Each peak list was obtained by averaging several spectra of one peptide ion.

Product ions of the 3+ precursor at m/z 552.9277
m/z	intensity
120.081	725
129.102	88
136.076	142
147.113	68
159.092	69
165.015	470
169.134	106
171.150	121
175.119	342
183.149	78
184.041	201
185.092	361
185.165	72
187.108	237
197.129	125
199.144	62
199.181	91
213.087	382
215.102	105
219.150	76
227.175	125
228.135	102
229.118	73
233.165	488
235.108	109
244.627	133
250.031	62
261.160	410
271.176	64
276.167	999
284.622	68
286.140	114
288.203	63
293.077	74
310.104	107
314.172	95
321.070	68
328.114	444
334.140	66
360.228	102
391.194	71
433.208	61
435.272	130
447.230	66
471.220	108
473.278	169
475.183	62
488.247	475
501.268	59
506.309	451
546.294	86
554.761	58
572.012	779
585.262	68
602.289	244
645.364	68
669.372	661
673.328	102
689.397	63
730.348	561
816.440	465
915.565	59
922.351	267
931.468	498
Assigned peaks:
175.12 → y1 +R
276.17 → y2 +T
391.19 → y3 +D
488.25 → y4 +P
244.63 → y4^2
602.29 → y5 +N
673.33 → y6 +A
730.35 → y7 +G
261.16 → b2 +LF
360.23 → b3 +V
645.36 → b6 +VDA
471.22 → y4-NH3
585.26 → y5-NH3
233.17 → a2
286.14 → internal VDA
314.17 → internal VVD
334.14 → internal DAF
433.21 → internal VDAF
120.08 → F immonium
Putative IDs: {"LFVVDAFC[Dioxidation]GANPDTR": "very high, 99%"}
Modified residues: dioxidation on C8
Intensity explained: 39%
Backbone bonds with an ion: 10 of 14
Protein: Phosphoenolpyruvate carboxykinase (ATP) (pckA, P22259)
Protein's organism: Escherichia coli

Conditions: Organism: Escherichia coli. Precursor fragmentation: HCD.